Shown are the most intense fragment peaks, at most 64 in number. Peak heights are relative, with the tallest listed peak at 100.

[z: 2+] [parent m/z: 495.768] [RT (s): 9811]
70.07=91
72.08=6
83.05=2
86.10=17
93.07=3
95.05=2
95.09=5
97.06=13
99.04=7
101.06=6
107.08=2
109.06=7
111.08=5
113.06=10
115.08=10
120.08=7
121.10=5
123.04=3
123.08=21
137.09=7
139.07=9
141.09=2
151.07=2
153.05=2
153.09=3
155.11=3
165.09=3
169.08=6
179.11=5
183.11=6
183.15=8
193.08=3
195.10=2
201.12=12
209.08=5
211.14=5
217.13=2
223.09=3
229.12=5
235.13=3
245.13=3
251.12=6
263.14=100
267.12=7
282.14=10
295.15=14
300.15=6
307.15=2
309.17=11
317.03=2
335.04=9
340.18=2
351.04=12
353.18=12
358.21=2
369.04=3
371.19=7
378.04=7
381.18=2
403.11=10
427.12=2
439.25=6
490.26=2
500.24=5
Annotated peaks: {"y2": 263.14, "b2": 229.12, "b3": 300.15, "b4": 371.19, "y2-H2O": 245.13, "b3-H2O": 282.14, "b4-H2O": 353.18, "b5-H2O": 500.24, "a2": 201.12, "internal-PL-CO": 183.15, "internal-PL": 211.14, "immonium P": 70.07, "immonium V": 72.08, "immonium L/I": 86.10, "immonium F": 120.08}
Peptide candidates:
- EVAAFPLPF	90%
PTMs: none | Formula: C50H71N9O12 | Calculated monoisotopic mass: 989.5222 Da | Share of listed intensity explained: 52% | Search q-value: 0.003 | Taxon: Mus musculus | Observed mass: 989.521 Da | Cleavage: one end was not made by the enzyme | Order not shown by the fragments: E1-V2, F5-L7, P8-F9

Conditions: The specimen is from Mus musculus. Digest: trypsin. Acquisition details: instrument Q Exactive, fragmentation HCD.